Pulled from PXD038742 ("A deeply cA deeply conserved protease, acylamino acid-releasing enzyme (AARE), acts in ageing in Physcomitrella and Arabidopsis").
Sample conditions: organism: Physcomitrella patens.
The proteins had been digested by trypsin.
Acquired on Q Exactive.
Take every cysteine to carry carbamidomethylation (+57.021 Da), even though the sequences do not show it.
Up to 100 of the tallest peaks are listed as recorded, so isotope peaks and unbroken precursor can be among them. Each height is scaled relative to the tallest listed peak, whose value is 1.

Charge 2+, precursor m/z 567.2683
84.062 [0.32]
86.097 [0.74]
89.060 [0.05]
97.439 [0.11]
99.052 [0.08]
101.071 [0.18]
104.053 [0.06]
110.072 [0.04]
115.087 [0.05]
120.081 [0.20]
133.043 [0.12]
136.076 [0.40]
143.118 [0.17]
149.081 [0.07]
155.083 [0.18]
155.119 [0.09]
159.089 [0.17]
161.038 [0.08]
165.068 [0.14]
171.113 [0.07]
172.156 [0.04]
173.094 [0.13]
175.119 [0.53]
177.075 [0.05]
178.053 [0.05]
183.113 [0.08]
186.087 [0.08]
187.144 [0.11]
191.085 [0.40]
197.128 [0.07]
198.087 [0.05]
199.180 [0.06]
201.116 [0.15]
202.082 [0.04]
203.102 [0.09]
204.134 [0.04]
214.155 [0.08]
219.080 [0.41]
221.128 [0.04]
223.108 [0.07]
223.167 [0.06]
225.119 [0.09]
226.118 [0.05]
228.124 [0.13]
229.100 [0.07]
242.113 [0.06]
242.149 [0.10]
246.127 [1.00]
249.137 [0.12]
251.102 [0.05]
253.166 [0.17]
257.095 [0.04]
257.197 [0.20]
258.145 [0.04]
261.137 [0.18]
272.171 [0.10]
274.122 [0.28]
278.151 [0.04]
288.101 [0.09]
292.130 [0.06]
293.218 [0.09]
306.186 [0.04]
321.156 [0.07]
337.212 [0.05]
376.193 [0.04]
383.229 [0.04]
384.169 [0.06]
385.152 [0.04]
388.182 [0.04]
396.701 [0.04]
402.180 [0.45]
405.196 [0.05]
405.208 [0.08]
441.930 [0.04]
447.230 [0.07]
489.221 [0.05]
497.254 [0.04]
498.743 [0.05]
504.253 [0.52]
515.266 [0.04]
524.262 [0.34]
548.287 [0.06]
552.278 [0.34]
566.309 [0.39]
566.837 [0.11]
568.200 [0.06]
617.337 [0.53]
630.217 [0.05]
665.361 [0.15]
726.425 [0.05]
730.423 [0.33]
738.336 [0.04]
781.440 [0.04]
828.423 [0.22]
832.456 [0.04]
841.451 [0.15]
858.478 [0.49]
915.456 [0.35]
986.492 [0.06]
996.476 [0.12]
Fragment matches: 175.119 [y1+ +R], 405.208 [y3+ +TE], 552.278 [y4+ +F], 665.361 [y5+ +I], 828.423 [y6+ +Y], 915.456 [y7+ +S], 986.492 [y8+ +A], 219.080 [b2+ +M[+15.9949]A], 388.182 [y3-NH3+], 155.083 [b2-CH4SO+], 242.113 [b3-CH4SO+], 288.101 [b3-H2O+], 191.085 [a2+], 86.097 [imm(L/I)], 104.053 [imm(M)], 120.081 [imm(F)], 136.076 [imm(Y)]
Top hit: M[+15.9949]ASYIFTER
Match confidence: 0.99
Chemical formula: C50H76N12O16S | Precursor mass error: -0.2 ppm | Share of listed intensity explained: 29% | Cleavages seen: 7 of 8 | Residues the ladder does not order: T7-E8